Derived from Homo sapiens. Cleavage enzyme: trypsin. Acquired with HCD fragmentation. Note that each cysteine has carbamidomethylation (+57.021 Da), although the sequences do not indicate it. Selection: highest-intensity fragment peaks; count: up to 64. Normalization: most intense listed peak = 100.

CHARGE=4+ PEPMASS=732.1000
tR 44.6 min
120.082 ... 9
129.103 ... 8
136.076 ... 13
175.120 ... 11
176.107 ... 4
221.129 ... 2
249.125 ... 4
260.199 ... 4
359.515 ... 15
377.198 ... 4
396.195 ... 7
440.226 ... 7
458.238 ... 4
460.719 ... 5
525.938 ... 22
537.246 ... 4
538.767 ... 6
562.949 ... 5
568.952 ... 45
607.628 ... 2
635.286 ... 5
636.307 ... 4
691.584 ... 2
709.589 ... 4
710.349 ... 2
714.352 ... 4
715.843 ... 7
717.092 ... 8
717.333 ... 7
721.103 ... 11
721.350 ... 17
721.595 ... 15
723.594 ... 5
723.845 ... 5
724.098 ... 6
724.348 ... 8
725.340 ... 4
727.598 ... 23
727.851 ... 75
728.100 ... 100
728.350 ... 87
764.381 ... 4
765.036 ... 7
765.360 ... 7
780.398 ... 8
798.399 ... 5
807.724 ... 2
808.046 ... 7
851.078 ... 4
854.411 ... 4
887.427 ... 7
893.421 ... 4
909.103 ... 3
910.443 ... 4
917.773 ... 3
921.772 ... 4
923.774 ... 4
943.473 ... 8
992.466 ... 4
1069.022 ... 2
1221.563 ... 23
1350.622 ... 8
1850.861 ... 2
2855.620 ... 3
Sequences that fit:
  FTVREFYYDEKEIEREREEMAR (prob. 90%)
Monoisotopic mass: 2924.3763 Da
Precursor error: -1.8 ppm
Explained intensity: 75%
Cleavages seen: 16 of 21
Residues the ladder does not order: F1-T2, V3-R4, I13-E14, M20-A21
Marked peaks: 120.082 F immonium; 136.076 Y immonium; 175.120 y1; 221.129 a2; 249.125 b2; 359.515 y8³⁺; 377.198 y3; 396.195 y6²⁺; 440.226 y10³⁺; 460.719 y7²⁺; 525.938 y12³⁺; 538.767 y8²⁺; 568.952 y13³⁺; 635.286 y5; 715.843 y11-NH3²⁺; 724.348 y11²⁺; 727.598 precursor-H2O⁴⁺; 727.851 precursor-NH3⁴⁺; 728.100 precursor-NH3⁴⁺+i; 728.350 precursor-NH3⁴⁺+2i; 764.381 b17³⁺; 765.036 y17³⁺; 780.398 b6; 808.046 y18³⁺; 910.443 y14²⁺; 917.773 b21³⁺; 943.473 b7; 1221.563 b9; 1350.622 b10